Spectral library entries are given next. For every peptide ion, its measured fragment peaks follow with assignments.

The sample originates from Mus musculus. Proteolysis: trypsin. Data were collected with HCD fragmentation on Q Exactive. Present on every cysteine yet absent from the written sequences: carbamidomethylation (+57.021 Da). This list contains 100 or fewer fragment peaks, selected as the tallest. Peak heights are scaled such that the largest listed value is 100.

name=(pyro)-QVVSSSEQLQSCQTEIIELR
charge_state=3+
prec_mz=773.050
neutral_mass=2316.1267
1) m=1132.603 i=100
2) m=873.503 i=88 [y7]
3) m=288.202 i=86 [y2]
4) m=1248.624 i=82 [y10]
5) m=643.413 i=79 [y5]
6) m=530.329 i=75 [y4]
7) m=417.245 i=68 [y3]
8) m=310.175 i=66 [b3]
9) m=201.123 i=63
10) m=1231.675 i=52
11) m=175.118 i=48 [y1]
12) m=946.502 i=46
13) m=314.207 i=42
14) m=397.207 i=41 [b4]
15) m=1131.599 i=40
16) m=173.128 i=40
17) m=1001.562 i=39 [y8]
18) m=1376.682 i=34 [y11]
19) m=945.498 i=32
20) m=1161.593 i=31 [y9]
21) m=817.459 i=29
22) m=345.140 i=29 [int. SEQ]
23) m=282.181 i=28 [a3]
24) m=1045.570 i=27
25) m=187.107 i=24 [int. VS]
26) m=816.457 i=23
27) m=379.197 i=21 [b4-18]
28) m=183.112 i=20 [a2]
29) m=984.538 i=20 [y8-17]
30) m=242.149 i=18 [int. QL]
31) m=466.229 i=18 [b5-18]
32) m=1359.663 i=16 [y11-17]
33) m=369.213 i=16 [a4]
34) m=1230.645 i=16
35) m=1489.767 i=15 [y12]
36) m=217.081 i=15 [int. SE]
37) m=205.405 i=15
38) m=353.181 i=15
39) m=159.112 i=14 [int. VS-28]
40) m=488.282 i=14
41) m=258.108 i=14 [int. EQ]
42) m=240.097 i=14 [int. EQ-18]
43) m=1044.568 i=13
44) m=199.071 i=13 [int. SE-18]
45) m=519.205 i=12
46) m=983.552 i=12 [y8-18]
47) m=248.069 i=12 [int. SC]
48) m=448.218 i=12
49) m=373.135 i=11
50) m=341.091 i=11
51) m=679.839 i=11 [y11-18^2]
52) m=941.458 i=11 [b9]
53) m=376.128 i=11 [int. QSC]
54) m=1358.674 i=11 [y11-18]
55) m=632.289 i=10
56) m=327.130 i=10 [int. SEQ-18]
57) m=432.172 i=10 [int. SSEQ]
58) m=169.097 i=10 [int. VS-18]
59) m=1344.759 i=10
60) m=197.128 i=10
61) m=271.175 i=10 [y2-17]
62) m=243.134 i=10 [int. EI]
63) m=482.297 i=9
64) m=370.210 i=9 [int. QLQ]
65) m=286.103 i=9
66) m=483.183 i=9
67) m=289.096 i=9 [int. CQ]
68) m=211.107 i=9 [b2]
69) m=225.123 i=8 [int. EI-18]
70) m=800.412 i=8 [y13-18^2]
71) m=355.125 i=8
72) m=618.272 i=8
73) m=553.261 i=8 [b6-18]
74) m=244.092 i=8
75) m=269.185 i=8
76) m=440.212 i=8
77) m=458.223 i=7 [int. SEQL]
78) m=198.087 i=7 [int. QS-18]
79) m=391.145 i=7 [int. SSSE]
80) m=396.151 i=7
81) m=185.164 i=7
82) m=614.276 i=7
83) m=1114.584 i=7
84) m=588.208 i=7
85) m=601.364 i=7
86) m=371.239 i=7
87) m=729.422 i=7
88) m=501.194 i=7
89) m=682.302 i=7 [b7-18]
90) m=671.331 i=6
91) m=545.256 i=6
92) m=216.097 i=6 [int. QS]
93) m=760.347 i=6
94) m=215.139 i=6 [int. EI-28]
95) m=226.081 i=6
96) m=231.097 i=6 [int. TE]
97) m=189.086 i=6 [int. SE-28]
98) m=596.267 i=6
99) m=492.279 i=6 [y8-18^2]
100) m=484.240 i=6 [b5]
Probability correct: 0.99